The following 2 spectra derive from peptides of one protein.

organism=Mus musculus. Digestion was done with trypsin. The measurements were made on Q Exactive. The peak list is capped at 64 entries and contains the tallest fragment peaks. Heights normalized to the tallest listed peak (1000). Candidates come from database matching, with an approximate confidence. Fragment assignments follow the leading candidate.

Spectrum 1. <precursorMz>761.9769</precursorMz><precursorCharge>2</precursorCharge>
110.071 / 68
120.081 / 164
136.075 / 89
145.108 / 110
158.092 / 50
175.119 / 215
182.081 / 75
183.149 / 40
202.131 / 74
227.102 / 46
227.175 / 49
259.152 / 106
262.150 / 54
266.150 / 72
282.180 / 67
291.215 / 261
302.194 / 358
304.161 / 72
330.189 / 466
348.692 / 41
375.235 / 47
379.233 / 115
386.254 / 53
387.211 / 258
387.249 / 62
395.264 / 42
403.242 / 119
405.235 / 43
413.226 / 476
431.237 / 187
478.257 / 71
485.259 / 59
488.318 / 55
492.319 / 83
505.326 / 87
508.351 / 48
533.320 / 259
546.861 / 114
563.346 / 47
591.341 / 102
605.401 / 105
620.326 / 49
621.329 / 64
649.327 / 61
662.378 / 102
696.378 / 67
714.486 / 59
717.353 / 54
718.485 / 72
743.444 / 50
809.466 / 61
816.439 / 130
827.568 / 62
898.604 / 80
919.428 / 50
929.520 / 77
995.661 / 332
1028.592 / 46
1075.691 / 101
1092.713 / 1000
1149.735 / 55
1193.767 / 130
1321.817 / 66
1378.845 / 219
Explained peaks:
* 175.119 = y1
* 262.150 = y2
* 375.235 = y3
* 488.318 = y4
* 714.486 = y6
* 827.568 = y7
* 898.604 = y8
* 995.661 = y9
* 1092.713 = y10
* 546.861 = y10^2
* 1193.767 = y11
* 1321.817 = y13
* 202.131 = b1
* 259.152 = b2
* 330.189 = b3
* 431.237 = b4
* 696.378 = b7
* 809.466 = b8
* 158.092 = y1-NH3
* 1075.691 = y10-NH3
* 413.226 = b4-H2O
* 302.194 = a3
* 403.242 = a4
* 227.175 = internal-LL
* 266.150 = internal-PPA
* 282.180 = internal-PAL
* 379.233 = internal-PPAL
* 395.264 = internal-PALL
* 492.319 = internal-PPALL
* 508.351 = internal-PALLL
* 605.401 = internal-PPALLL
* 145.108 = intact tag
Proposed sequence: [iTRAQ4plex]-GGATPPALLLLLSR
Conf.: 99%

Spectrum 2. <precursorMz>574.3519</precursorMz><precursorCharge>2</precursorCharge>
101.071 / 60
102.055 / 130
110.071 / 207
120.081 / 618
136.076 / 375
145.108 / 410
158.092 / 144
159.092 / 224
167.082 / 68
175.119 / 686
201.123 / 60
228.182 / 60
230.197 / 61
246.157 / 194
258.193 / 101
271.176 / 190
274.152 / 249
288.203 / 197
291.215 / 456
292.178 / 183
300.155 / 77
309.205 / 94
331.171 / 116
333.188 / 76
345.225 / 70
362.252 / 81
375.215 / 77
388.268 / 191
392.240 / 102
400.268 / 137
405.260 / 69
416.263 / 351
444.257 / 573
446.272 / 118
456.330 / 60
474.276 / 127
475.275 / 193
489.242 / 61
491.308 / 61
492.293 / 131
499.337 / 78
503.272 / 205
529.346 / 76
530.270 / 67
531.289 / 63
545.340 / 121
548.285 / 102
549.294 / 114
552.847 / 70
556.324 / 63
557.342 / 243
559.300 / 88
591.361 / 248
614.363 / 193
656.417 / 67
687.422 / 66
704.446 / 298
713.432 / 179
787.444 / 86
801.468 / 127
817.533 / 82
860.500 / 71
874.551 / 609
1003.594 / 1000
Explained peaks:
* 175.119 = y1
* 288.203 = y2
* 492.293 = y4
* 591.361 = y5
* 704.446 = y6
* 817.533 = y7
* 874.551 = y8
* 274.152 = b1
* 331.171 = b2
* 444.257 = b3
* 557.342 = b4
* 713.432 = b6
* 860.500 = b7
* 158.092 = y1-NH3
* 271.176 = y2-NH3
* 687.422 = y6-NH3
* 246.157 = a1
* 416.263 = a3
* 529.346 = a4
* 102.055 = immonium E
* 120.081 = immonium F
* 145.108 = intact tag
Proposed sequence: [iTRAQ4plex]-EGLIVGFIR
Conf.: 99%

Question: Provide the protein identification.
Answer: Vacuolar protein sorting-associated protein 51 homolog (Vps51, Q3UVL4).

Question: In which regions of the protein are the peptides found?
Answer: EGLIVGFIR (491-499), GGATPPALLLLLSR (516-529).

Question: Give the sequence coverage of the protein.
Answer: covered=23; length=782 residues; coverage=3%